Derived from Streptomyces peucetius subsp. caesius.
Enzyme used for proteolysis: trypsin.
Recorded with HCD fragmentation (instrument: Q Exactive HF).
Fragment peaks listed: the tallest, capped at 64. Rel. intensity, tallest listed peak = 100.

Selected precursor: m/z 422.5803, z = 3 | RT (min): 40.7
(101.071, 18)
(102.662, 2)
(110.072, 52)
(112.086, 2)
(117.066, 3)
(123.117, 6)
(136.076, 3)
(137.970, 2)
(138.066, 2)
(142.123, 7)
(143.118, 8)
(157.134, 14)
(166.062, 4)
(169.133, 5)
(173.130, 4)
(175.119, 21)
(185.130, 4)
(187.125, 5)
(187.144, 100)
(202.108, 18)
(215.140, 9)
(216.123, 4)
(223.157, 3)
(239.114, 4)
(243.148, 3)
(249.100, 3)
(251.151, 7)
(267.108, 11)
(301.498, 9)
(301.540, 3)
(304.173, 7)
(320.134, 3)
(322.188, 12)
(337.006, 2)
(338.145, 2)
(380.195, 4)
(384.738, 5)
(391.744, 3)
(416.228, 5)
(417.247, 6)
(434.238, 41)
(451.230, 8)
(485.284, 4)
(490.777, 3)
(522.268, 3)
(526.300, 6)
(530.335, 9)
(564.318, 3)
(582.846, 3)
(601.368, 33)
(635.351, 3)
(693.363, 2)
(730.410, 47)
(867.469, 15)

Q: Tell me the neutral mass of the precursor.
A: Neutral mass = 3 × (m/z − 1.00728) = 1264.719 Da.

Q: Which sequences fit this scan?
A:
#1 TLALHEALLER | 0.99

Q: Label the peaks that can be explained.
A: 175.12: y1, 417.25: y3, 530.34: y4, 601.37: y5, 730.41: y6, 867.47: y7, 434.24: y7²⁺, 490.78: y8²⁺, 526.30: y9²⁺, 582.85: y10²⁺, 215.14: b2, 187.14: a2, 157.13: int(LA-CO), 185.13: int(LA), 223.16: int(LH-CO), 239.11: int(HE-CO), 249.10: int(HE-H2O), 251.15: int(LH), 267.11: int(HE), 320.13: int(HEA-H2O), 322.19: int(ALH), 338.15: int(HEA), 380.20: int(LHE), 451.23: int(ALHE), 110.07: imm H, 112.09: imm R-NH3

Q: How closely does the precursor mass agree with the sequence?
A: Calculated m/z 422.5786 implies an error of +4.1 ppm.

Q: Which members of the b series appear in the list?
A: b2.